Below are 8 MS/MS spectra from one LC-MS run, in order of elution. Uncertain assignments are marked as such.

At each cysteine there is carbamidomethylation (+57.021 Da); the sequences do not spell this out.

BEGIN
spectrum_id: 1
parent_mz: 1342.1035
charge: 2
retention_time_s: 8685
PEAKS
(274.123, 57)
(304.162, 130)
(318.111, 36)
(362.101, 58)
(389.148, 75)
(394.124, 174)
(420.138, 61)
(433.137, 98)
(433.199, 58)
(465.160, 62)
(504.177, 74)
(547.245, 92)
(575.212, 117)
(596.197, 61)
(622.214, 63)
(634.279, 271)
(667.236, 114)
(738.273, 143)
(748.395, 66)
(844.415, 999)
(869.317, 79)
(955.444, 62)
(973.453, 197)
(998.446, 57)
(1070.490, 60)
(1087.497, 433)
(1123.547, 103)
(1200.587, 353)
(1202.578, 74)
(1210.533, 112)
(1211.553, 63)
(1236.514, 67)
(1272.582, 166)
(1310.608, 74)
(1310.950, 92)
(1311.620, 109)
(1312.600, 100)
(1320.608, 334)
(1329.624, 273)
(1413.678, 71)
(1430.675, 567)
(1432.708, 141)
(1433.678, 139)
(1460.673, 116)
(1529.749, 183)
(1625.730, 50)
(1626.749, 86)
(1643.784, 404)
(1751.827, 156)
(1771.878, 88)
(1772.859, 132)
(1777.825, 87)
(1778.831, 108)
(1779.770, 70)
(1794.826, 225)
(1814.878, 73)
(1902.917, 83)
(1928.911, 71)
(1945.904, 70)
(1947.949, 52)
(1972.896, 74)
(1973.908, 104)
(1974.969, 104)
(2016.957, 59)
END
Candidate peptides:
  YDDMAAAMK[Carbamyl]NVTELNEPLSNEER | very high, 99%
Mods: carbamylation on K9
Chemical formula: C110H175N31O43S2
Calculated mass: 2682.1901 Da
Cleavages seen: 17 of 22
Species: Homo sapiens
Order taken from the database: Y1-D3, M4-A5, P17-L18, E22-R23
Marked peaks: 274.123 (internal-MAA); 304.162 (y2); 318.111 (internal-DMA); 362.101 (internal-DDM); 389.148 (internal-DMAA); 394.124 (b3); 433.137 (internal-DDMA); 433.199 (y3); 547.245 (y4); 596.197 (b5); 634.279 (y5); 667.236 (b6); 738.273 (b7); 844.415 (y7); 869.317 (b8); 955.444 (y8-H2O); 973.453 (y8); 1087.497 (y9); 1200.587 (y10); 1236.514 (b11-NH3); 1311.620 (y11-H2O); 1312.600 (y11-NH3); 1329.624 (y11); 1430.675 (y12); 1529.749 (y13); 1626.749 (y14-NH3); 1643.784 (y14); 1814.878 (y15); 1928.911 (y16-NH3); 1945.904 (y16); 2016.957 (y17)

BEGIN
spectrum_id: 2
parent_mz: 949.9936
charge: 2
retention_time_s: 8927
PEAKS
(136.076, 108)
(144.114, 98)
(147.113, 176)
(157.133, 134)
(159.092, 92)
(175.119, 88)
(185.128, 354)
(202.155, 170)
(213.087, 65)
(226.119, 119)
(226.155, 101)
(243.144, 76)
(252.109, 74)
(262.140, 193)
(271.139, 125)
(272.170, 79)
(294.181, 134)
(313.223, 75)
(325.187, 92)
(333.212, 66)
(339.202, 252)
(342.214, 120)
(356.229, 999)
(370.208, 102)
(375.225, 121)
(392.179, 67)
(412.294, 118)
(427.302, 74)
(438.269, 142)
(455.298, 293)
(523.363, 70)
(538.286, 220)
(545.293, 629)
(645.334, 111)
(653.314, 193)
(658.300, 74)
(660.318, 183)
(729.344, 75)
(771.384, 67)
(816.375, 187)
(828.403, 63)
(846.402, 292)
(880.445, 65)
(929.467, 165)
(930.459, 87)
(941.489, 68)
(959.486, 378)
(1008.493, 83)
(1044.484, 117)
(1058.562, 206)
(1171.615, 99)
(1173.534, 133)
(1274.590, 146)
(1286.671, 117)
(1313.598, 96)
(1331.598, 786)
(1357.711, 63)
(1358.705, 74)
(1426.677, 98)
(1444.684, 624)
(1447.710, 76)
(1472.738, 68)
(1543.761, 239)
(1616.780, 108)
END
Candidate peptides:
  [Carbamyl]-IAKVLGTEDLYDYIDK | high, 90%
  IAK[Carbamyl]VLGTEDLYDYIDK | very low, 10%
The site of the modification is ambiguous.
Mods: carbamylation on the N-terminus
Chemical formula: C86H135N19O29
Calculated mass: 1897.9673 Da
Cleavages seen: 13 of 15
Species: Homo sapiens
Order taken from the database: I1-K3
Marked peaks (top candidate): 136.076 (Imm-Y); 147.113 (y1); 262.140 (y2); 339.202 (b3-NH3); 356.229 (b3); 375.225 (y3); 392.179 (internal-DLY); 412.294 (internal-AKVL); 427.302 (a4); 438.269 (b4-NH3); 455.298 (b4); 538.286 (y4); 653.314 (y5); 816.375 (y6); 929.467 (y7); 1044.484 (y8); 1173.534 (y9); 1274.590 (y10); 1313.598 (y11-H2O); 1331.598 (y11); 1426.677 (y12-H2O); 1444.684 (y12); 1543.761 (y13)

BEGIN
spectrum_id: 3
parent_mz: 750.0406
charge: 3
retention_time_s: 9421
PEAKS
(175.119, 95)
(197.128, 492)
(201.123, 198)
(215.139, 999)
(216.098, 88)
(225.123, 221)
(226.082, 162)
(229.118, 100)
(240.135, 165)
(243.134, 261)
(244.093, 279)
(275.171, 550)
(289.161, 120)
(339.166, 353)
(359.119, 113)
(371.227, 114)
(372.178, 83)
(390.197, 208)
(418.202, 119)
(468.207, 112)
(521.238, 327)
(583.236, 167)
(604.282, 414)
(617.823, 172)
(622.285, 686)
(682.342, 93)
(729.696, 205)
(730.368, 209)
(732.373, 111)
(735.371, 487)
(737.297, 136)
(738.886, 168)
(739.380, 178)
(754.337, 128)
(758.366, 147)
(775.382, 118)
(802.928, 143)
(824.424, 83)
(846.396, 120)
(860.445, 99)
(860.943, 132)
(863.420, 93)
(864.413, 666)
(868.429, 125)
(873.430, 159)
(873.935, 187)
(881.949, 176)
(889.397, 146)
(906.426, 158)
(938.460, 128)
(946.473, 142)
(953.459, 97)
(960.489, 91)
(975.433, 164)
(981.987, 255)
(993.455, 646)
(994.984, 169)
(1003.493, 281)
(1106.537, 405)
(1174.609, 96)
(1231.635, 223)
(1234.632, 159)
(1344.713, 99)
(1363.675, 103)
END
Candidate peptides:
  ELNEDK[Carbamyl]LEKLEELTMDGAK | very high, 99%
Mods: carbamylation on K6
Chemical formula: C94H158N24O37S
Calculated mass: 2247.0940 Da
Cleavages seen: 14 of 18
Species: Homo sapiens
Order taken from the database: E1-L2, D5-K6, G17-K19
Marked peaks: 201.123 (y2-NH3); 215.139 (a2); 216.098 (internal-NE-CO); 225.123 (b2-H2O); 226.082 (internal-NE-H2O); 243.134 (b2); 244.093 (internal-NE); 275.171 (y3); 339.166 (b3-H2O); 359.119 (internal-NED); 371.227 (internal-LEK); 372.178 (internal-LEE); 390.197 (y4); 468.207 (b4-H2O); 521.238 (y5); 583.236 (b5-H2O); 604.282 (y6-H2O); 617.823 (y11²⁺); 622.285 (y6); 682.342 (y12²⁺); 730.368 (y13-NH3²⁺); 735.371 (y7); 738.886 (y13²⁺); 754.337 (b6-H2O); 846.396 (y8-H2O); 864.413 (y8); 873.430 (y15-NH3²⁺); 873.935 (y15-NH3²⁺ isotope); 881.949 (y15²⁺); 946.473 (y16²⁺); 993.455 (y9); 994.984 (y17-NH3²⁺); 1003.493 (y17²⁺); 1106.537 (y10); 1234.632 (y11); 1363.675 (y12)

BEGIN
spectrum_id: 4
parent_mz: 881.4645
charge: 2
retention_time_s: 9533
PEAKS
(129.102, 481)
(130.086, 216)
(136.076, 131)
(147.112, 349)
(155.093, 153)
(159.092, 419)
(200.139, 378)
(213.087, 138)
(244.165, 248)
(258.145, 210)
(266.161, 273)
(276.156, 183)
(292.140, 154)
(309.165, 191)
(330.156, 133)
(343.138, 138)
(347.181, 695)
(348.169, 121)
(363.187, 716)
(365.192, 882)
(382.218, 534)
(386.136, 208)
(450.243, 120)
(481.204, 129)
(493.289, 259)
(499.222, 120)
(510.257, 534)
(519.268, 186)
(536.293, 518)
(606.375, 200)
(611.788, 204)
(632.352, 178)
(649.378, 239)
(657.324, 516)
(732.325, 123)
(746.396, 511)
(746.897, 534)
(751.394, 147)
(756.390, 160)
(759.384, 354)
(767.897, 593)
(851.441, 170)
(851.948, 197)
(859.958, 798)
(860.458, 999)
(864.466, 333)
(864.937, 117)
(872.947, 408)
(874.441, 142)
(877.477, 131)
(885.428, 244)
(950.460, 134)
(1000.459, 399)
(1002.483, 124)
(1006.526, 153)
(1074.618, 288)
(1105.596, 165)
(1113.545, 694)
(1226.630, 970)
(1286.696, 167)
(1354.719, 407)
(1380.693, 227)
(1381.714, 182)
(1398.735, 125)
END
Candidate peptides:
  [Carbamyl]-NIHKLLDEVFFSEK | moderate, 65%
  NIHK[Carbamyl]LLDEVFFSEK | very low, 35%
The site of the modification is ambiguous.
Species: Homo sapiens
Marked peaks (top candidate): 129.102 (y1-H2O); 130.086 (y1-NH3); 147.112 (y1); 258.145 (y2-H2O); 266.161 (internal-HK); 276.156 (y2); 363.187 (y3); 510.257 (y4); 519.268 (b4-NH3); 536.293 (b4); 632.352 (b5-NH3); 649.378 (b5); 657.324 (y5); 746.396 (y12²⁺); 746.897 (y12²⁺ isotope); 756.390 (y6); 860.458 (b7-NH3); 872.947 (precursor-NH3²⁺); 877.477 (b7); 885.428 (y7); 1000.459 (y8); 1006.526 (b8); 1105.596 (b9); 1113.545 (y9); 1226.630 (y10); 1354.719 (y11); 1381.714 (b11-H2O)

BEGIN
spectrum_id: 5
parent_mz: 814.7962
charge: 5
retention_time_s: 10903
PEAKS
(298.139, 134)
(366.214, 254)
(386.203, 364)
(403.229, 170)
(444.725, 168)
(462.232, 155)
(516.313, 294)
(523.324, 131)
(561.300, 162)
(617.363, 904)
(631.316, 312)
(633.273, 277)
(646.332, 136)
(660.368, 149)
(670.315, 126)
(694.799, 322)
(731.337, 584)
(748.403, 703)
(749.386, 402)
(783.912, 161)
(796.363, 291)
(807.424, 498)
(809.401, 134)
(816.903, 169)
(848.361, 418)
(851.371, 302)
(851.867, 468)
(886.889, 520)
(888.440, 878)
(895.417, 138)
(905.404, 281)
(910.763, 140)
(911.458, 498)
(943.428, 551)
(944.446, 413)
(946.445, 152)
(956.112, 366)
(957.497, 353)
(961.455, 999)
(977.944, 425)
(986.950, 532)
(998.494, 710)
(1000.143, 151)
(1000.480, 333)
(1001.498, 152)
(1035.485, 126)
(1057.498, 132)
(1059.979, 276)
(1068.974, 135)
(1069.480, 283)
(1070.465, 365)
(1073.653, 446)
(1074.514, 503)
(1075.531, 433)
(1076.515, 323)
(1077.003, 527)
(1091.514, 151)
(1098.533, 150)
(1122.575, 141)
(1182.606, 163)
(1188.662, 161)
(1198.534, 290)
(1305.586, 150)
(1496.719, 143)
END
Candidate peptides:
  VMECLASGILLPGGPGLHDPCERDPTDALSYMTIQQK | high, 90%
Mods: only the fixed ones
Chemical formula: C174H281N47O57S4
Calculated mass: 4068.9417 Da
Cleavages seen: 11 of 36
Species: Homo sapiens
Order taken from the database: V1-L5, A6-G8, L10-D19, P20-D27, A28-L29, Q35-K37
Marked peaks: 386.203 (y3-NH3); 403.229 (y3); 516.313 (y4); 617.363 (y5); 633.273 (b5); 748.403 (y6); 848.361 (b8); 911.458 (y7); 943.428 (b9-H2O); 961.455 (b9); 998.494 (y8); 1077.003 (y18²⁺); 1182.606 (y10)

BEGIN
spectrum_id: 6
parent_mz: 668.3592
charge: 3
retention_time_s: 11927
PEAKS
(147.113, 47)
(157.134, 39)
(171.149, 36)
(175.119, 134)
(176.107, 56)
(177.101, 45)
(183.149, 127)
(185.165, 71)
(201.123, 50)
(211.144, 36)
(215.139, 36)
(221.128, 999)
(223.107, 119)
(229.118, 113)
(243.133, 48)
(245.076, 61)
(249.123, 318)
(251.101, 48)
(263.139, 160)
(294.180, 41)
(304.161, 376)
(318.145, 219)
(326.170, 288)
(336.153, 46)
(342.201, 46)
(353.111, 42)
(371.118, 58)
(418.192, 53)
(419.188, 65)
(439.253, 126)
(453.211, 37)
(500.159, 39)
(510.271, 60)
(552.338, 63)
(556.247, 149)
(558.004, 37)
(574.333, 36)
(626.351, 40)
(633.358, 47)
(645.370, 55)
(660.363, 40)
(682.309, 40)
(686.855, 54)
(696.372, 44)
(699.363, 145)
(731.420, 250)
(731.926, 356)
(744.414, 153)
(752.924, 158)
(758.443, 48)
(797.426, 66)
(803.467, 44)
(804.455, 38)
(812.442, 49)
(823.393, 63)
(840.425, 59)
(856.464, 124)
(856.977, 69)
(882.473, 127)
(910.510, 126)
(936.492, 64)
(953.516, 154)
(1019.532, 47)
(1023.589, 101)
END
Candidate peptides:
  [Carbamyl]-TFSYPLDLLLKLHDER | very high, 99%
Mods: carbamylation on the N-terminus
Chemical formula: C92H143N23O27
Calculated mass: 2002.0524 Da
Cleavages seen: 10 of 15
Species: Homo sapiens
Order taken from the database: T1-F2, S3-Y4, P5-L6, D7-L8, K11-L12
Marked peaks: 175.119 (y1); 304.161 (y2); 326.170 (internal-PLD); 342.201 (internal-LDL); 419.188 (y3); 439.253 (internal-PLDL); 552.338 (internal-PLDLL); 556.247 (y4); 626.351 (y10²⁺); 731.420 (y12²⁺); 731.926 (y12²⁺ isotope); 797.426 (y6); 856.464 (y14²⁺); 910.510 (y7); 1023.589 (y8)

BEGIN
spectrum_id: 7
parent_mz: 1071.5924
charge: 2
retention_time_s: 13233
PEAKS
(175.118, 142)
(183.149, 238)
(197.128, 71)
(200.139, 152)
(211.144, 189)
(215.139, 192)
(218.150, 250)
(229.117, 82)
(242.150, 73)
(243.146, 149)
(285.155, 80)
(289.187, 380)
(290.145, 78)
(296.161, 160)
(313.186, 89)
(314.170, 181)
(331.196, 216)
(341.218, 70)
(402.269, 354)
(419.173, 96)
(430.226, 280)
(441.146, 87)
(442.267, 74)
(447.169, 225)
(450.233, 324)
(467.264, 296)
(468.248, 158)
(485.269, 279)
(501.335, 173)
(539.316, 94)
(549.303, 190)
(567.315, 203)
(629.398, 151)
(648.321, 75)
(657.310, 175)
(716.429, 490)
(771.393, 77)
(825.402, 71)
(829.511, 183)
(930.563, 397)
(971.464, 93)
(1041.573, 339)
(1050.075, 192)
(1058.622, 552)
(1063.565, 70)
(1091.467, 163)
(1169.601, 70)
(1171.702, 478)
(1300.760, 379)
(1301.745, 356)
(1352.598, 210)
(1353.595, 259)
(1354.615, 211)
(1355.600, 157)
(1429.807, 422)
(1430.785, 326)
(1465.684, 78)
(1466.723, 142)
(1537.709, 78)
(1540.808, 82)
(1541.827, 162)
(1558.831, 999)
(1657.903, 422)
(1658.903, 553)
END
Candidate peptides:
  ELAK[Carbamyl]VEEEIQTLSQVLAAK | very high, 99%
Mods: carbamylation on K4
Chemical formula: C93H160N24O33
Calculated mass: 2141.1580 Da
Cleavages seen: 15 of 18
Species: Homo sapiens
Order taken from the database: E1-A3, A18-K19
Marked peaks: 200.139 (y2-H2O); 215.139 (a2); 218.150 (y2); 229.117 (internal-VE); 242.150 (internal-IQ); 243.146 (internal-AK[Carbamyl]); 289.187 (y3); 296.161 (b3-H2O); 314.170 (b3); 341.218 (internal-QVL); 402.269 (y4); 430.226 (internal-QTLS); 467.264 (b4-H2O); 468.248 (b4-NH3); 485.269 (b4); 501.335 (y5); 567.315 (b5-NH3); 629.398 (y6); 648.321 (b11-H2O²⁺); 716.429 (y7); 771.393 (y14-NH3²⁺); 825.402 (b7-NH3); 829.511 (y8); 930.563 (y9); 971.464 (b8); 1058.622 (y10); 1171.702 (y11); 1300.760 (y12); 1429.807 (y13); 1540.808 (y14-H2O); 1558.831 (y14); 1657.903 (y15); 1658.903 (y15 isotope)

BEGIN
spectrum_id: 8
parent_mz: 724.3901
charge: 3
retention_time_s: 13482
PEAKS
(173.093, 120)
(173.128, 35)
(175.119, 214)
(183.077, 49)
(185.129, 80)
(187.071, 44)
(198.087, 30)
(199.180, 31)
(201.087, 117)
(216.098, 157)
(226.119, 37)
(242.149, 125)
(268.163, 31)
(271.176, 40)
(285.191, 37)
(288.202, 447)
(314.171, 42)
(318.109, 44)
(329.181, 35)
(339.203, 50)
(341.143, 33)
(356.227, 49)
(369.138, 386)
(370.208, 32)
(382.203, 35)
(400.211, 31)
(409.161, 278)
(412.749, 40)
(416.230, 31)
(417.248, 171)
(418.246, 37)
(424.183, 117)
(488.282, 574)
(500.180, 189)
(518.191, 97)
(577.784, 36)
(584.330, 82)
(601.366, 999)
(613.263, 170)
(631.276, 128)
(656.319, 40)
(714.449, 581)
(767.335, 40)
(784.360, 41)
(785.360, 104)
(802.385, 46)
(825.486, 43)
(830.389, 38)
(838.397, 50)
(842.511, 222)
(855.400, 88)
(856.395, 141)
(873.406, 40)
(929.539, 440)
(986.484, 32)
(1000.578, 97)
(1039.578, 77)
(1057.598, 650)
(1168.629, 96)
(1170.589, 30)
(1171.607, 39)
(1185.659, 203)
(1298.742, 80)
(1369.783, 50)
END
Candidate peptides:
  EAADMLK[Carbamyl]ALQGASQIIAEIR | very high, 99%
Mods: carbamylation on K7
Chemical formula: C92H159N27O31S
Calculated mass: 2170.1416 Da
Cleavages seen: 16 of 19
Species: Homo sapiens
Order taken from the database: E1-A2, A3-M5
Marked peaks: 173.093 (a2); 175.119 (y1); 183.077 (b2-H2O); 185.129 (internal-AL); 187.071 (internal-AD); 198.087 (internal-SQ-H2O); 201.087 (b2); 216.098 (internal-SQ); 242.149 (internal-LQ); 271.176 (y2-NH3); 285.191 (internal-LK[Carbamyl]); 288.202 (y2); 314.171 (internal-IAE); 318.109 (internal-ADM); 329.181 (internal-SQI); 356.227 (internal-LK[Carbamyl]A); 369.138 (b4-H2O); 370.208 (internal-ALQG); 412.749 (y7-H2O²⁺); 416.230 (internal-MLK[Carbamyl]); 417.248 (y3); 488.282 (y4); 500.180 (b5-H2O); 518.191 (b5); 577.784 (b11-NH3²⁺); 601.366 (y5); 613.263 (b6-H2O); 631.276 (b6); 656.319 (b13-H2O²⁺); 714.449 (y6); 784.360 (b7-H2O); 802.385 (b7); 825.486 (y7-NH3); 842.511 (y7); 855.400 (b8-H2O); 856.395 (b8-NH3); 873.406 (b8); 929.539 (y8); 1000.578 (y9); 1039.578 (y10-H2O); 1057.598 (y10); 1168.629 (y11-NH3); 1185.659 (y11); 1298.742 (y12); 1369.783 (y13)

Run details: The sample analysed here came from Homo sapiens. Sample details: strain: LoVo. Proteins were digested with trypsin. Fragmentation was carried out by HCD.